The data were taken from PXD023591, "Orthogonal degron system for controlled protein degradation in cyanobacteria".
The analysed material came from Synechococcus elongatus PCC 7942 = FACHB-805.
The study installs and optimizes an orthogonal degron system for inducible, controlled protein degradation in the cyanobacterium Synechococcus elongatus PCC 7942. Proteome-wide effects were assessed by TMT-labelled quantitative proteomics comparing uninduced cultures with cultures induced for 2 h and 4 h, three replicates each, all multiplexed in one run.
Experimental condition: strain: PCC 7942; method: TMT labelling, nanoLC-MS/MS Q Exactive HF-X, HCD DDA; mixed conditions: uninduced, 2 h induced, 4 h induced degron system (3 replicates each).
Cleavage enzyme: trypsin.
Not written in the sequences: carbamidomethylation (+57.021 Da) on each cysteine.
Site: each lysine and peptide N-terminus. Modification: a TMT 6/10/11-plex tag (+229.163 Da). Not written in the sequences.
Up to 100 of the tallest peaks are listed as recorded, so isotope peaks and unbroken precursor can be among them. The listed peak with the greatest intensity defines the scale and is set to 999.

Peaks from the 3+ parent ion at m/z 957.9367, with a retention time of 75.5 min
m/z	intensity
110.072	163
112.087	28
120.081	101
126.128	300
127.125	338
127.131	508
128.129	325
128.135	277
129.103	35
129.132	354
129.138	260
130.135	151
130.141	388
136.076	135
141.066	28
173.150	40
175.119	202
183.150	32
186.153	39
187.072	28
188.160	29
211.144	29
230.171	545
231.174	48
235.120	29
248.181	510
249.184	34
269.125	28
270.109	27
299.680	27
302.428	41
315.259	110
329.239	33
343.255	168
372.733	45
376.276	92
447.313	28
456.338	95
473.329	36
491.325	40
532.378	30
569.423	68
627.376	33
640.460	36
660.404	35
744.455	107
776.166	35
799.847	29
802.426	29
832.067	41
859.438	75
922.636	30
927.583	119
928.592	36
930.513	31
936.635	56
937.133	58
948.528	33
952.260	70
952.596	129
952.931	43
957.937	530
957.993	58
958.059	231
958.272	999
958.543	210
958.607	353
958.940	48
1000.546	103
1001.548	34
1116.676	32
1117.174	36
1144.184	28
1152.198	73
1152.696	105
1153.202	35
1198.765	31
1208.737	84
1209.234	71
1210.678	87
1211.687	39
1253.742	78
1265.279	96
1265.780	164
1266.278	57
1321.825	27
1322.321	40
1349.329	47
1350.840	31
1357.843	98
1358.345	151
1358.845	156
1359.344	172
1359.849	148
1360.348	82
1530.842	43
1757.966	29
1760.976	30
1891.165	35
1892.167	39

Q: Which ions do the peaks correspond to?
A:
* 175.119 = y1+
* 660.404 = y6+
* 1000.546 = y10+
* 1210.678 = y12+
* 1891.165 = y16+
* 1116.676 = y20++
* 1152.198 = y21++
* 1208.737 = y22++
* 1265.279 = y23++
* 343.255 = b1+
* 456.338 = b2+
* 569.423 = b3+
* 640.460 = b4+
* 491.325 = b8++
* 936.635 = b14++
* 1198.765 = b20++
* 315.259 = a1+
* 952.260 = precursor-NH3+++
* 957.937 = precursor+++
* 112.087 = imm(R-NH3)
* 230.171 = intact tag
* 126.128 = reporter
* 127.125 = reporter
* 127.131 = reporter
* 128.129 = reporter
* 128.135 = reporter
* 129.132 = reporter
* 129.138 = reporter
* 130.135 = reporter
* 130.141 = reporter
* 231.174 = intact tag 13C
* 937.133 = b14++ 13C
* 952.596 = precursor-NH3+++ 13C
* 952.931 = precursor-NH3+++ 13C2
* 958.272 = precursor+++ 13C
* 958.607 = precursor+++ 13C2
* 958.940 = precursor+++ 13C3
* 1001.548 = y10+ 13C
* 1117.174 = y20++ 13C
* 1152.696 = y21++ 13C
* 1153.202 = y21++ 13C2
* 1209.234 = y22++ 13C
* 1211.687 = y12+ 13C
* 1265.780 = y23++ 13C
* 1266.278 = y23++ 13C2
* 1892.167 = y16+ 13C

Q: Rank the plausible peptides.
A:
* ILIAAGGRPIKLPIPGGELAITSR (secure, 99%)

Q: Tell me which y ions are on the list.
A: y1, y6, y10, y12, y16, y20, y21, y22 and y23.

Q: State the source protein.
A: Glutathione reductase (Synpcc7942_0842, Q31PZ6), residues 134 to 157 (not unique: other genes encoding it, 1).